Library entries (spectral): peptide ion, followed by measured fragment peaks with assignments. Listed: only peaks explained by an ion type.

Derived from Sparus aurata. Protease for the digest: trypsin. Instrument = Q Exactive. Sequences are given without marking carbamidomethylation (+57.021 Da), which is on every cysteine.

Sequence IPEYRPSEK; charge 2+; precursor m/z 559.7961
84.044: 8 (imm E-H2O)
84.081: 22 (imm K-NH3)
86.096: 64 (imm L/I)
102.055: 11 (imm E)
129.101: 22 (y1-H2O+)
130.085: 8 (y1-NH3+)
136.075: 35 (imm Y)
147.112: 16 (y1+)
183.148: 9 (a2+)
199.070: 3 (int SE-H2O)
199.106: 7 (int PE-CO)
211.142: 4 (b2+)
217.081: 4 (int SE)
227.101: 9 (int PE)
265.116: 8 (int EY-CO)
293.111: 6 (int EY)
454.724: 3 (y7++)
485.238: 4 (b4-H2O+)
503.250: 100 (b4+)
779.399: 10 (y6+)
908.439: 15 (y7+)
1005.492: 11 (y8+)
Confidence in the match: 99%

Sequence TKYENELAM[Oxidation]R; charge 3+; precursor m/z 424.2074
101.108: 9 (imm K)
102.055: 50 (imm E)
136.076: 57 (imm Y)
158.092: 11 (y1-NH3+)
175.119: 37 (y1+)
230.150: 9 (b2+)
258.156: 19 (y2-CH4SO+)
322.153: 18 (y2+)
329.193: 100 (y3-CH4SO+)
393.191: 80 (y3+)
393.213: 8 (b3+)
442.276: 44 (y4-CH4SO+)
506.275: 24 (y4+)
536.197: 7 (int YENE)
636.295: 8 (b5+)
748.312: 8 (b6-NH3+)
765.339: 7 (b6+)
Confidence in the match: 99%

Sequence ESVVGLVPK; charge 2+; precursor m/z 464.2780
70.065: 39 (imm P)
72.081: 88 (imm V)
84.044: 12 (imm E-H2O)
84.081: 22 (imm K-NH3)
86.096: 100 (imm L/I)
102.055: 12 (a1+)
129.101: 23 (y1-H2O+)
130.085: 11 (y1-NH3+)
147.112: 22 (y1+)
189.086: 5 (a2+)
197.127: 4 (int VP)
199.070: 9 (b2-H2O+)
217.080: 5 (b2+)
226.153: 7 (y2-H2O+)
244.164: 60 (y2+)
270.179: 7 (int VGL)
298.138: 6 (b3-H2O+)
343.231: 5 (y3+)
454.226: 6 (b5-H2O+)
513.336: 18 (y5+)
612.403: 9 (y6+)
Confidence in the match: 99%

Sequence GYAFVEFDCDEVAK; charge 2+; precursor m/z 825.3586
120.080: 76 (imm F)
129.101: 50 (y1-H2O+)
130.085: 22 (y1-NH3+)
136.075: 55 (imm Y)
147.112: 32 (y1+)
193.096: 63 (a2+)
201.122: 47 (y2-NH3+)
218.148: 25 (y2+)
221.090: 93 (b2+)
292.127: 100 (b3+)
344.143: 15 (int DEV)
405.105: 15 (int CDE)
411.200: 16 (a4+)
439.195: 20 (b4+)
721.312: 23 (y6+)
836.341: 32 (y7+)
983.406: 51 (y8+)
1112.449: 84 (y9+)
1211.515: 45 (y10+)
Confidence in the match: 99%

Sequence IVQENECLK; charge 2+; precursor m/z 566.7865
84.045: 20 (imm E-H2O)
84.081: 35 (imm K-NH3)
86.097: 100 (imm L/I)
87.056: 5 (imm N)
101.071: 21 (imm Q)
102.055: 13 (imm E)
129.102: 36 (y1-H2O+)
130.086: 18 (y1-NH3+)
133.043: 5 (imm C(cam))
147.113: 29 (y1+)
185.165: 52 (a2+)
213.159: 17 (b2+)
260.196: 7 (y2+)
420.228: 4 (y3+)
451.706: 16 (y7-H2O++)
663.312: 7 (y5+)
792.354: 6 (y6+)
903.382: 5 (y7-NH3+)
920.414: 11 (y7+)
Confidence in the match: 99%

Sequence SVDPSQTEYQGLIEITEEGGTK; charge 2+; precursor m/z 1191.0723
185.091: 12 (int PS)
213.086: 16 (int DP)
295.138: 19 (int PSQ-H2O)
302.133: 18 (b3+)
313.148: 22 (int PSQ)
362.200: 31 (y4+)
428.175: 18 (int DPSQ)
491.243: 14 (y5+)
543.239: 25 (int PSQTE)
620.286: 21 (y6+)
721.332: 76 (y7+)
834.419: 31 (y8+)
844.366: 16 (b8+)
963.457: 49 (y9+)
989.413: 22 (b9-H2O+)
1040.497: 35 (y19++)
1076.543: 48 (y10+)
1246.645: 100 (y12+)
1357.665: 24 (y13-NH3+)
1374.695: 26 (y13+)
1375.704: 33 (y13+ isotope)
1537.763: 43 (y14+)
1538.756: 49 (y14+ isotope)
1666.797: 17 (y15+)
1667.797: 19 (y15+ isotope)
1767.846: 40 (y16+)
Confidence in the match: 99%